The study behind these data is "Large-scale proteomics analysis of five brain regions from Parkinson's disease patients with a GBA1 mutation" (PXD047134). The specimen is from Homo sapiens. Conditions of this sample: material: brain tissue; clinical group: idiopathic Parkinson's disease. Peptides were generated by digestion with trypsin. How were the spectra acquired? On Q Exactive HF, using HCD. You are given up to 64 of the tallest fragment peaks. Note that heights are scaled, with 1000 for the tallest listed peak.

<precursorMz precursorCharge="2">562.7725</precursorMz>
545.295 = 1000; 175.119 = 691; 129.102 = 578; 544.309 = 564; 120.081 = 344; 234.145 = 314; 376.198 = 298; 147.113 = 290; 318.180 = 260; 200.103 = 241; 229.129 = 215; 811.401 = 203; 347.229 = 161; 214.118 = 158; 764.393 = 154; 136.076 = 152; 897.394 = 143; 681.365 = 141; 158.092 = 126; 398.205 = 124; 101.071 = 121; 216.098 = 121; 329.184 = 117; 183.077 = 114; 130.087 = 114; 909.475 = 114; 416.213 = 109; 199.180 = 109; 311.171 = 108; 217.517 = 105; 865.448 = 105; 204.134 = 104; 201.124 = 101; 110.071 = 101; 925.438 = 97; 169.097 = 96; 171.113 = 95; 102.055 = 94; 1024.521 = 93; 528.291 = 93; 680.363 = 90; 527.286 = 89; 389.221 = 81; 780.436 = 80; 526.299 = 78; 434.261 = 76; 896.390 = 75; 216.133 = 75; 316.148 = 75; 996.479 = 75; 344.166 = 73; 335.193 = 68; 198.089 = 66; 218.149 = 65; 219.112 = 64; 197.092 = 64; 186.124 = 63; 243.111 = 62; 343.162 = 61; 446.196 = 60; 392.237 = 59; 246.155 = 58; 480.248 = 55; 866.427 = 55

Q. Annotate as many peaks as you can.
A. {"Q immonium": 101.071, "E immonium": 102.055, "F immonium": 120.081, "y1-H2O": 129.102, "y1-NH3": 130.087, "Y immonium": 136.076, "y1": 147.113, "b2-NH3": 183.077, "y2-H2O": 186.124, "b2": 200.103, "y2": 204.134, "y3-NH3": 316.148, "y4": 480.248, "y7": 811.401, "y8": 925.438}

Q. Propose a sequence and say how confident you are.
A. AQNPAYFEGK - 0.99

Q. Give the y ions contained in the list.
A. y1, y2, y4, y7 and y8.

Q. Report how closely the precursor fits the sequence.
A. Calculated m/z: 562.7722; error: +0.6 ppm.

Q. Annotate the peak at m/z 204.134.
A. The annotation at m/z 204.134 is y2, which stands for the last 2 residues (GK), charge 1+.